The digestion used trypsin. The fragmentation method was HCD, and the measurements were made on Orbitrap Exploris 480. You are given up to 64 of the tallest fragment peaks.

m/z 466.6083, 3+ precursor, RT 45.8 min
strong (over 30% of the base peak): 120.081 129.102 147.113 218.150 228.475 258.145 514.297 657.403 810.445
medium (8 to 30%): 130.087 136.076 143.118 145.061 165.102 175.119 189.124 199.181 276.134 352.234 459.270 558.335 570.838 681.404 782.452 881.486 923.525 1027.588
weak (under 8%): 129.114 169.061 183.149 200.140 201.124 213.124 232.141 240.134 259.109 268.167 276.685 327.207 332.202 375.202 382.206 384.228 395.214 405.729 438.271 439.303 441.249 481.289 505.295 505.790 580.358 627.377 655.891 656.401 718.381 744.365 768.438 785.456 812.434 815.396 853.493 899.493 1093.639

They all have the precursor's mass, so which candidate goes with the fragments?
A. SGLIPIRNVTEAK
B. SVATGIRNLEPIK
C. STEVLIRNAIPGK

Candidate A, SGLIPIRNVTEAK.

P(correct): 99%
Peak labels: 147.113 y1, 218.150 y2, 1027.588 y9, 514.297 y9++, 570.838 y10++, 627.377 y11++, 655.891 y12++, 145.061 b2, 258.145 b3, 129.102 y1-H2O, 130.087 y1-NH3, 200.140 y2-H2O, 201.124 y2-NH3, 505.295 y9-H2O++, 505.790 y9-NH3++, 240.134 b3-H2O, 481.289 internal PIRN, 580.358 internal PIRNV, 681.404 internal PIRNVT, 129.114 imm. R